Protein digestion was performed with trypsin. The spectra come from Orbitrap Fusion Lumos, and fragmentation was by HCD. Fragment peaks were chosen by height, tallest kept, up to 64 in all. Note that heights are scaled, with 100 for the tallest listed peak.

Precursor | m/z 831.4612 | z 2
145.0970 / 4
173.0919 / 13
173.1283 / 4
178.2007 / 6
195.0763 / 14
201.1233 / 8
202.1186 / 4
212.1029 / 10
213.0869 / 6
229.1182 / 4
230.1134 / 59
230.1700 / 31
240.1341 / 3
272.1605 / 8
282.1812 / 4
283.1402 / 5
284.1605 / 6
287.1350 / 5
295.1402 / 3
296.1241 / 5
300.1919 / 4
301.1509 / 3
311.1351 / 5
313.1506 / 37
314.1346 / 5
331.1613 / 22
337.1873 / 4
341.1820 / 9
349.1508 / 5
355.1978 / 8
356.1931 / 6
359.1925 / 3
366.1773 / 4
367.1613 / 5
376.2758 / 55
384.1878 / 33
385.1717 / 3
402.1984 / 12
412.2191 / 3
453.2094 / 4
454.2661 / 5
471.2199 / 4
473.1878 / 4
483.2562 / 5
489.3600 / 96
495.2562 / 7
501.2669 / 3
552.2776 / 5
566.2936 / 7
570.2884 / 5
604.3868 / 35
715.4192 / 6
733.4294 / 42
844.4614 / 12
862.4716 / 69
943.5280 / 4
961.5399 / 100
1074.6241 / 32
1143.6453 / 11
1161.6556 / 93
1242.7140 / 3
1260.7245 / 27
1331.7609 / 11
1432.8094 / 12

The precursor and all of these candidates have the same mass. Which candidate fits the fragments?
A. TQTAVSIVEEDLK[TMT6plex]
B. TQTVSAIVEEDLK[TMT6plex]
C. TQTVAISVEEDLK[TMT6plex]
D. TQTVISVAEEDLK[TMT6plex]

Choice A (TQTAVSIVEEDLK[TMT6plex]). b and y ions matched: 15 for A, 11 for B, 12 for C and 9 for D.

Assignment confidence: almost certain, 99%
What each peak is:
| m/z | ion |
|---|---|
| 376.2758 | y1 |
| 489.3600 | y2 |
| 604.3868 | y3 |
| 733.4294 | y4 |
| 862.4716 | y5 |
| 961.5399 | y6 |
| 1074.6241 | y7 |
| 1161.6556 | y8 |
| 1260.7245 | y9 |
| 1331.7609 | y10 |
| 1432.8094 | y11 |
| 230.1134 | b2 |
| 331.1613 | b3 |
| 402.1984 | b4 |
| 501.2669 | b5 |
| 715.4192 | y4-H2O |
| 844.4614 | y5-H2O |
| 943.5280 | y6-H2O |
| 1143.6453 | y8-H2O |
| 1242.7140 | y9-H2O |
| 212.1029 | b2-H2O |
| 213.0869 | b2-NH3 |
| 313.1506 | b3-H2O |
| 314.1346 | b3-NH3 |
| 384.1878 | b4-H2O |
| 385.1717 | b4-NH3 |
| 483.2562 | b5-H2O |
| 570.2884 | b6-H2O |
| 202.1186 | a2 |
| 145.0970 | internal TA-CO |
| 173.0919 | internal TA |
| 173.1283 | internal SI-CO |
| 201.1233 | internal SI |
| 229.1182 | internal VE |
| 272.1605 | internal TAV |
| 282.1812 | internal VSI-H2O |
| 283.1402 | internal QTA-H2O |
| 300.1919 | internal VSI |
| 301.1509 | internal QTA |
| 359.1925 | internal TAVS |
| 473.1878 | internal VEED |
| 230.1700 | whole tag |